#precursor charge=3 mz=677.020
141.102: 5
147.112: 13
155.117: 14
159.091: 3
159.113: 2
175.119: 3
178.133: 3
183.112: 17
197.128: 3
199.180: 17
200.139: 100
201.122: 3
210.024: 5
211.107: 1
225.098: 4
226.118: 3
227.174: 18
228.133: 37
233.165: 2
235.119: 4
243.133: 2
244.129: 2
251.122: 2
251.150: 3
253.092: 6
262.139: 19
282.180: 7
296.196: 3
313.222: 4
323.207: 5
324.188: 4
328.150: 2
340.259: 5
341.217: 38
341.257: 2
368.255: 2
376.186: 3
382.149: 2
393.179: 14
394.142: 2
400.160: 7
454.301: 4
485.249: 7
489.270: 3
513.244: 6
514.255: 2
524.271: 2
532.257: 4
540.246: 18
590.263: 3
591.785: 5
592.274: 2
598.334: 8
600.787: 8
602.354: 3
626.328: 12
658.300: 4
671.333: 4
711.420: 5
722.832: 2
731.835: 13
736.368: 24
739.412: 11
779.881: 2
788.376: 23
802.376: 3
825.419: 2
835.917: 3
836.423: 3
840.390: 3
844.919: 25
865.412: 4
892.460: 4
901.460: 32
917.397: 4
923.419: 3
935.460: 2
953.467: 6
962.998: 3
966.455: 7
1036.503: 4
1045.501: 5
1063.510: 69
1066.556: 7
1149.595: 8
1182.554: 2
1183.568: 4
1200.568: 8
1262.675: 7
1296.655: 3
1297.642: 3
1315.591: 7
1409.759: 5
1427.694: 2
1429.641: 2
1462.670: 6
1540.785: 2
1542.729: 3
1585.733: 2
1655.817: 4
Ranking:
- NLLLLFDHPTEPVFMDK | 99%
Mods: none
Formula: C95H145N21O26S
Theoretical neutral mass: 2028.0390 Da
Intensity explained: 74%
Backbone bonds with an ion: 14 of 16
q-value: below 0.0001
Measured neutral mass: 2028.038 Da
Stretches of unproven order: N1-L2, P12-V13
Assignments:
* 147.112 = y1
* 197.128 = internal-PV
* 199.180 = internal-LL-CO
* 200.139 = a2
* 211.107 = b2-NH3
* 225.098 = internal-DH-CO
* 227.174 = internal-LL
* 228.133 = b2
* 235.119 = internal-HP
* 244.129 = y2-H2O
* 253.092 = internal-DH
* 262.139 = y2
* 313.222 = a3
* 323.207 = b3-H2O
* 324.188 = b3-NH3
* 328.150 = internal-PTE
* 340.259 = internal-LLL
* 341.217 = b3
* 376.186 = internal-LFD
* 393.179 = y3
* 394.142 = internal-FMD
* 400.160 = internal-FDH
* 454.301 = b4
* 489.270 = internal-LLFD
* 513.244 = internal-LFDH
* 524.271 = internal-PTEPV
* 532.257 = y9^2
* 540.246 = y4
* 590.263 = internal-PVFMD
* 591.785 = y10-H2O^2
* 592.274 = y10-NH3^2
* 600.787 = y10^2
* 658.300 = y11^2
* 671.333 = internal-PTEPVF
* 722.832 = y12-H2O^2
* 731.835 = y12^2
* 736.368 = y6
* 788.376 = y13^2
* 835.917 = y14-H2O^2
* 836.423 = y14-H2O^2+i
* 844.919 = y14^2
* 865.412 = y7
* 892.460 = y15-H2O^2
* 901.460 = y15^2
* 966.455 = y8
* 1045.501 = y9-H2O
* 1063.510 = y9
* 1182.554 = y10-H2O
* 1200.568 = y10
* 1315.591 = y11
* 1462.670 = y12

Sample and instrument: The specimen is from Drosophila melanogaster. The protease used was trypsin. Acquisition was done on Q Exactive.